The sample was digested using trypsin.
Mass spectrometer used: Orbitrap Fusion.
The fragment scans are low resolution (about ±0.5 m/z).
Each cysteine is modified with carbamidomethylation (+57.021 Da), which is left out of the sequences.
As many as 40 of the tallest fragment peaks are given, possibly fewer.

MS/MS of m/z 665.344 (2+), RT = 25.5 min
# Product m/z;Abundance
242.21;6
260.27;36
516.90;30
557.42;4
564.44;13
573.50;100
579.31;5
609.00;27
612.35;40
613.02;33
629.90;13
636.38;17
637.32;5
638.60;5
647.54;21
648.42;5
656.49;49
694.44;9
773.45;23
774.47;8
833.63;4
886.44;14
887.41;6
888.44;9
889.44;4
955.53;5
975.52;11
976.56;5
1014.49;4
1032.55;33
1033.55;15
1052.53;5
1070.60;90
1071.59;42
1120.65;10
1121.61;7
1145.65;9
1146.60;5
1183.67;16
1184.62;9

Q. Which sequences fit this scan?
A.
1. LAIGSDHGGFDLK (confidence 0.99)

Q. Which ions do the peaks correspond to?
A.
260.27	y2 +LK
579.31	y5 +GFD
636.38	y6 +G
773.45	y7 +H
888.44	y8 +D
975.52	y9 +S
1032.55	y10 +G
516.90	y10²⁺
1145.65	y11 +I
573.50	y11²⁺
609.00	y12²⁺ +A
557.42	b6
694.44	b7 +H
955.53	b10 +GGF
1070.60	b11 +D
1183.67	b12 +L
242.21	y2-H2O
1014.49	y10-H2O
564.44	y11-H2O²⁺
1052.53	b11-H2O
656.49	precursor-H2O²⁺
637.32	y6 iso1
774.47	y7 iso1
889.44	y8 iso1
976.56	y9 iso1
1033.55	y10 iso1
1071.59	b11 iso1
1146.60	y11 iso1
1184.62	b12 iso1